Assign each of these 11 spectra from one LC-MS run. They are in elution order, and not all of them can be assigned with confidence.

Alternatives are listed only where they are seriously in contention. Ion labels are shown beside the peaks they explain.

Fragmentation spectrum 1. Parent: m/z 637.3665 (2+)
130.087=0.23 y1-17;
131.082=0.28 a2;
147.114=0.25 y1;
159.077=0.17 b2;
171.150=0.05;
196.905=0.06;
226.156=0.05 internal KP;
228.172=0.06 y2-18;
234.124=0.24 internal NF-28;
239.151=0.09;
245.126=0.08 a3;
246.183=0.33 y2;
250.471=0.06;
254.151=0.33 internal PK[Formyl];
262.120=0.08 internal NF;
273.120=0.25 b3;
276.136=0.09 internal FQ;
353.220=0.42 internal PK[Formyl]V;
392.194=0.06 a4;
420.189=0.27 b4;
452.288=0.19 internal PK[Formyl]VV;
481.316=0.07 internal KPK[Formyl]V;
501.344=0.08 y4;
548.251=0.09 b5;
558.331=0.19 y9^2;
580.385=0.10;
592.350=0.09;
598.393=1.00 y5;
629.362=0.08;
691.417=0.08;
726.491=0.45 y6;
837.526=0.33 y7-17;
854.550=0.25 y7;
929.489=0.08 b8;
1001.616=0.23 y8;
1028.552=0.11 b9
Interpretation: SANFQKPK[Formyl]VVK
Confidence: probable, 90%
Explained intensity: 91%

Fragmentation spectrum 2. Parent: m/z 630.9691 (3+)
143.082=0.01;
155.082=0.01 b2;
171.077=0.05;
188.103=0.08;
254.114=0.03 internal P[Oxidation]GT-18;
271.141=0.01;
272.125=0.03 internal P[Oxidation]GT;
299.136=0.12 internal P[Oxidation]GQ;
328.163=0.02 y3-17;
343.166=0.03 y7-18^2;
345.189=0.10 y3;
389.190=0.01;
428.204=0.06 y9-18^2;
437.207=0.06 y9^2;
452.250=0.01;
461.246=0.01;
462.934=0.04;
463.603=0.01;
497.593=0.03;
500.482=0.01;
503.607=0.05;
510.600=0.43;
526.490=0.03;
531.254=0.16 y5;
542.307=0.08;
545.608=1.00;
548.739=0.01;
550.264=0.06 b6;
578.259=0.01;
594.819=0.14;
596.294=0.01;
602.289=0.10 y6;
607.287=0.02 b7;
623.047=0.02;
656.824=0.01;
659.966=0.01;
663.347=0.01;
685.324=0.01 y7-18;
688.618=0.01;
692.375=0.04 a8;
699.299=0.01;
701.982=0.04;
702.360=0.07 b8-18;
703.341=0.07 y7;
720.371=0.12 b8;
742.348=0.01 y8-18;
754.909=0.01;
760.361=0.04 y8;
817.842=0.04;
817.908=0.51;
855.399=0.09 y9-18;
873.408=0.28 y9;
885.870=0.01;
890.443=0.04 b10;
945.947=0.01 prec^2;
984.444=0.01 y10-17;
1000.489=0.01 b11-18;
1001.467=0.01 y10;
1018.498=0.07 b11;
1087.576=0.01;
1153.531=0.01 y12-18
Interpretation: GPP[Oxidation]GPQGLP[Oxidation]GQP[Oxidation]GTAGEP[Oxidation]GR
Confidence: possible, 60%
Could also be: GP[Oxidation]PGPQGLP[Oxidation]GQP[Oxidation]GTAGEP[Oxidation]GR - unlikely, 5%

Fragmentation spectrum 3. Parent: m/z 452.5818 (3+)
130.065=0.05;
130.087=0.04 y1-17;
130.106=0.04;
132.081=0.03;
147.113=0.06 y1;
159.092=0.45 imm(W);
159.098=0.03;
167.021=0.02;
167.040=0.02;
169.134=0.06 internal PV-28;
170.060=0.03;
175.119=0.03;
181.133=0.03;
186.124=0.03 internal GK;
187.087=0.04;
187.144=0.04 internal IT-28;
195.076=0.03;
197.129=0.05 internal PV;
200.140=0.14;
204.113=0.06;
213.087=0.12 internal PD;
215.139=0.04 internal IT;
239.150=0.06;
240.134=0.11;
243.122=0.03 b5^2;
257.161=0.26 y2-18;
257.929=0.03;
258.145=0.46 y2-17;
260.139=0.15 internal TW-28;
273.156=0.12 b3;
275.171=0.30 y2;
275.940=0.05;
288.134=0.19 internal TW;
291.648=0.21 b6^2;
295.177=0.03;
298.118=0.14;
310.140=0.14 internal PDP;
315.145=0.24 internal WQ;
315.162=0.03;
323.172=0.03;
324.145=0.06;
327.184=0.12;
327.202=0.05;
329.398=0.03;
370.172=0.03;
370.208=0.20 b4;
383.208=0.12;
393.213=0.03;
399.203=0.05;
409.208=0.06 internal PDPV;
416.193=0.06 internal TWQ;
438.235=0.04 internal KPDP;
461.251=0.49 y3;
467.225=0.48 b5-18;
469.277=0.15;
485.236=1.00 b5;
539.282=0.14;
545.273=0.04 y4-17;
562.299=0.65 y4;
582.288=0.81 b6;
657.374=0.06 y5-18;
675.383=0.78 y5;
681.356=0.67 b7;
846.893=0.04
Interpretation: SGKPDPVITWQK
Confidence: confident, 99%
Explained intensity: 82%

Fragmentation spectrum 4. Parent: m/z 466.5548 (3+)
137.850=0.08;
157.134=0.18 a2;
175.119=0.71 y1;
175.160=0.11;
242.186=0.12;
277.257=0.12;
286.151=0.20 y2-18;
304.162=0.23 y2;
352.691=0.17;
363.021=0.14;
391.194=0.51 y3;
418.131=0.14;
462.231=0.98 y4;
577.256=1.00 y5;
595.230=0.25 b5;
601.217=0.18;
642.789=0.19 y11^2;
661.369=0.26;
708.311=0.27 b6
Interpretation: IAEQELLDASER and an aluminium ion in place of three protons (+23.958 Da), position not fixed by the fragments
Confidence: probable, 90%

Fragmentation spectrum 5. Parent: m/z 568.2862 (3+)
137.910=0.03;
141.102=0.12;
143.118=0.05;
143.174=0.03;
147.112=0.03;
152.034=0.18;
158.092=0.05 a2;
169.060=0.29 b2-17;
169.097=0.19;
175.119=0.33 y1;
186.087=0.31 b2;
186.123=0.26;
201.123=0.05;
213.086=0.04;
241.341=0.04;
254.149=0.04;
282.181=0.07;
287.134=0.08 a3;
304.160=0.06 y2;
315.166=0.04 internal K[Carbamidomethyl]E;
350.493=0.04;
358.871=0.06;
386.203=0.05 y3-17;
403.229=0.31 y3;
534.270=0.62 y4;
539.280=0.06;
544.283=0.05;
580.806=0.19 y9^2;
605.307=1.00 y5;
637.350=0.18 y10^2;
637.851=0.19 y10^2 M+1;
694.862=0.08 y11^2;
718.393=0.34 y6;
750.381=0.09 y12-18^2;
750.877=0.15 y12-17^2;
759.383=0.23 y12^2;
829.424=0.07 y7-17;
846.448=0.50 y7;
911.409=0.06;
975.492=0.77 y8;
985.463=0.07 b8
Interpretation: GQEDLK[Carbamidomethyl]EQLAMVER
Confidence: probable, 85%
Explained intensity: 81%

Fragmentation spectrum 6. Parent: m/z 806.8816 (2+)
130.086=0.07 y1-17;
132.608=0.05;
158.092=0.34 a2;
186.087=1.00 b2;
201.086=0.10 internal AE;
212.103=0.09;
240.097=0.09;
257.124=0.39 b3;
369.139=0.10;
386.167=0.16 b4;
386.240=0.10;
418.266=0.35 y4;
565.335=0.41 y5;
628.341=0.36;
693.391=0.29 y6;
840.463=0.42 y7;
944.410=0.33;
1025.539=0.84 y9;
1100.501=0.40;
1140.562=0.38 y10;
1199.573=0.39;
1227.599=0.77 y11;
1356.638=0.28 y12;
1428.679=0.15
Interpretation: [Carbamidomethyl]-AGAESDGQFQFTGIK
Confidence: likely, 70%

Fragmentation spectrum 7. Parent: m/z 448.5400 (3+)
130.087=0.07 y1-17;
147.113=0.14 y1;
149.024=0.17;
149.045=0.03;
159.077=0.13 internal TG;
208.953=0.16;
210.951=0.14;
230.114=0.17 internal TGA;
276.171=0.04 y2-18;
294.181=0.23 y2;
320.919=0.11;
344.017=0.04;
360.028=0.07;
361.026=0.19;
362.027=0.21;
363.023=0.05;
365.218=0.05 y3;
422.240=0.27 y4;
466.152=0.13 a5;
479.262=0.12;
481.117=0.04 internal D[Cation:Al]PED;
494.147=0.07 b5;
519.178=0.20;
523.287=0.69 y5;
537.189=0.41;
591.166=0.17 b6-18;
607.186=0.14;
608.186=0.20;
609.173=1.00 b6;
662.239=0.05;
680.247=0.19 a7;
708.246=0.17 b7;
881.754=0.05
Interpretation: GADPEDVITGAFK with an aluminium ion in place of three protons (+23.958 Da) (unlocalised)
Confidence: probable, 90%

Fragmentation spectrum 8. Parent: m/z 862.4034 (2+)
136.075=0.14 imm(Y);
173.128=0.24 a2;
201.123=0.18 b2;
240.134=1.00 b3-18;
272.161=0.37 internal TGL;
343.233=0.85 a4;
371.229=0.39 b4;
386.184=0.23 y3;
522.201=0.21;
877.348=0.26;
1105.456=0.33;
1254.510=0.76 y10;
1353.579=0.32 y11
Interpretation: VTGLVEGNEYEFHVM
Confidence: probable, 90%
Explained intensity: 85%

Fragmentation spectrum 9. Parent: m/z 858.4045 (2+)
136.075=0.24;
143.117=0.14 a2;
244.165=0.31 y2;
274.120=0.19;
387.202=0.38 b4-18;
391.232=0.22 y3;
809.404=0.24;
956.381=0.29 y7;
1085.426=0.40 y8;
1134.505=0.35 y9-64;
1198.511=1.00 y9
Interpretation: GIFSILEEEC[Carbamidomethyl]M[Oxidation]FPK
Confidence: probable, 90%
Explained intensity: 82%

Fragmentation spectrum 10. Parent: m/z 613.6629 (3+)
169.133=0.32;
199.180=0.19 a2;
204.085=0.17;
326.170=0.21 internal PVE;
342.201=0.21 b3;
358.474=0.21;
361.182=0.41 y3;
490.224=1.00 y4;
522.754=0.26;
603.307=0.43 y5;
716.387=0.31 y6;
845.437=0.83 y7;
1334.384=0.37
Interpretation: LLDVLEDPVELIEGER
Confidence: probable, 90%
Explained intensity: 73%

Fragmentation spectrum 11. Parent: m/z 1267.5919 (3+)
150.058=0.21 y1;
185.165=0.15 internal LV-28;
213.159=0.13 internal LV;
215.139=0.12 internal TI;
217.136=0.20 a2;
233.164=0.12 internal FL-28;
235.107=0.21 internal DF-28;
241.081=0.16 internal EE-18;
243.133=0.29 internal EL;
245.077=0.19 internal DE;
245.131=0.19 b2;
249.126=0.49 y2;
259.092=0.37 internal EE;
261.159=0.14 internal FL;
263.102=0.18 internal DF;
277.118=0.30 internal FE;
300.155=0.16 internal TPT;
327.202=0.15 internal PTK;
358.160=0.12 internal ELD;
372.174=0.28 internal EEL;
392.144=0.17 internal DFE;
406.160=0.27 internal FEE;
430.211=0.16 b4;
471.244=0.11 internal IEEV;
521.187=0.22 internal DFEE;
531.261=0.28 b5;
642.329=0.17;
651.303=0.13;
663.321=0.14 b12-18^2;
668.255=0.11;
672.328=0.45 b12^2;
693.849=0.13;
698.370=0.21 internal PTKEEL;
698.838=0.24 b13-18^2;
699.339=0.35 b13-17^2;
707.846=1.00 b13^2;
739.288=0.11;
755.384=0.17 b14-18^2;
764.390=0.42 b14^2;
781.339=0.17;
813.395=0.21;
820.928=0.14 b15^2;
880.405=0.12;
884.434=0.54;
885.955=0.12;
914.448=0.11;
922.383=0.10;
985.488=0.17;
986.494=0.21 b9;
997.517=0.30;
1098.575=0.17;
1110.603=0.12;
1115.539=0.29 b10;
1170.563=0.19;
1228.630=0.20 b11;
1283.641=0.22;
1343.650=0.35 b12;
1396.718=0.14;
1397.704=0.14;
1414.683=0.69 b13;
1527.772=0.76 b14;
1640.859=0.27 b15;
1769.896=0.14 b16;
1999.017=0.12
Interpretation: MLGQTPTKEELDAIIEEVDEDGSGTIDFEEFLVM
Confidence: probable, 90%
Explained intensity: 76%

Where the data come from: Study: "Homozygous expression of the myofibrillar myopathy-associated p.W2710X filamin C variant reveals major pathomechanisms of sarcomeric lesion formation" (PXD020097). The sample was sourced from Mus musculus. The study examines homozygous knock-in mice carrying the myofibrillar myopathy-associated filamin C p.W2711X truncation to uncover mechanisms of sarcomeric lesion formation. Type I and type II fibers were laser-microdissected from soleus muscle of homozygous and wild-type mice and compared by label-free spectral-counting proteomics. The sample: material: soleus muscle fiber sarcoplasm, laser-microdissected; extract: tryptic digest. Protein digestion was performed with trypsin. Spectrometer: Q Exactive.